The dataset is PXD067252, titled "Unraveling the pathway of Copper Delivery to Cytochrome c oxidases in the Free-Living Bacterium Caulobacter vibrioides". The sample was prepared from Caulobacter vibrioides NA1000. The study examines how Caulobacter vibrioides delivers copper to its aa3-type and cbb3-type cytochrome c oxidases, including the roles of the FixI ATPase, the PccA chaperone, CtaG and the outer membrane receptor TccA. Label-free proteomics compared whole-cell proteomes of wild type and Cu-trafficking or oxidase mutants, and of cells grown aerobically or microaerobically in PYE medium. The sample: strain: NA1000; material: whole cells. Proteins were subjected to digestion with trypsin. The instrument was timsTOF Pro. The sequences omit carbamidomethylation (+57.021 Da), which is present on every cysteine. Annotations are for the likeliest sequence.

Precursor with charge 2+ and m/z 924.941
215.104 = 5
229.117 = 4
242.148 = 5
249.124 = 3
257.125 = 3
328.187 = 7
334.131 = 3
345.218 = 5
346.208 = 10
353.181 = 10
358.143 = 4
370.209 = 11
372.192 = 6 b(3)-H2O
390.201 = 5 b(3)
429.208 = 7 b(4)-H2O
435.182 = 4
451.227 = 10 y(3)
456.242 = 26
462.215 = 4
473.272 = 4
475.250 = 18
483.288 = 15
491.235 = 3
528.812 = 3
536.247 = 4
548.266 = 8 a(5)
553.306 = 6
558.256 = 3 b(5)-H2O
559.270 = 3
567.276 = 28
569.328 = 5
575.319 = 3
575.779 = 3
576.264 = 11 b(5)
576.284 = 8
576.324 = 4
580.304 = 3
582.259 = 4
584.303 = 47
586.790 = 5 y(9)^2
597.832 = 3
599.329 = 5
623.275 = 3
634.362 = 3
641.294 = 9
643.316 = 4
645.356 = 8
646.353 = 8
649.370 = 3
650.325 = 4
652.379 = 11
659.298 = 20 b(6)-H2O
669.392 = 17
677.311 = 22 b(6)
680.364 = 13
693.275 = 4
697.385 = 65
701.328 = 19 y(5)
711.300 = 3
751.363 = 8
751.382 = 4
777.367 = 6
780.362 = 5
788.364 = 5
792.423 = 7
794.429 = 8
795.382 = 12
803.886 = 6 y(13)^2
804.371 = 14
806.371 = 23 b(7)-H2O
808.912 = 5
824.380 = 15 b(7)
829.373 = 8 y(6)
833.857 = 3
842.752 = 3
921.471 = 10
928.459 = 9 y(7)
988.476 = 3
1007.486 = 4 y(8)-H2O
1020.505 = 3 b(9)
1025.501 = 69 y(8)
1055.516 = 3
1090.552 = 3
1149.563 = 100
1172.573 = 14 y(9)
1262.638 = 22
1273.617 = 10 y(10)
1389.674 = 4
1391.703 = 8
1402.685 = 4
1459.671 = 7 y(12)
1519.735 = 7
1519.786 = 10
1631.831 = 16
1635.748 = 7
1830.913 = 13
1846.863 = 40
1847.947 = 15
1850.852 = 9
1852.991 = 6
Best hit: ELFGETFPVQSYFER (confidence 99%)
PTMs: none; Chemical formula: C87H121N19O26; Calculated mass: 1847.8730 Da; Matched intensity: 26%; Bond coverage: 9 of 14; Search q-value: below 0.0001; Order not fixed by the main ion series: E1-L2, G4-E5, S11-Y12, F13-R15
Apparently also in the isolation window: DVLQQLPMEFAVEAQK, charge 2, m/z 923.47; its peaks: b(3) 328.187, y(3) 346.208, b(4) 456.242, y(4) 475.250, b(5) 584.303, y(6) 645.356, b(6) 697.385, y(7) 792.423, y(8) 921.471, y(10) 1149.563, y(11) 1262.638, y(14) 1631.831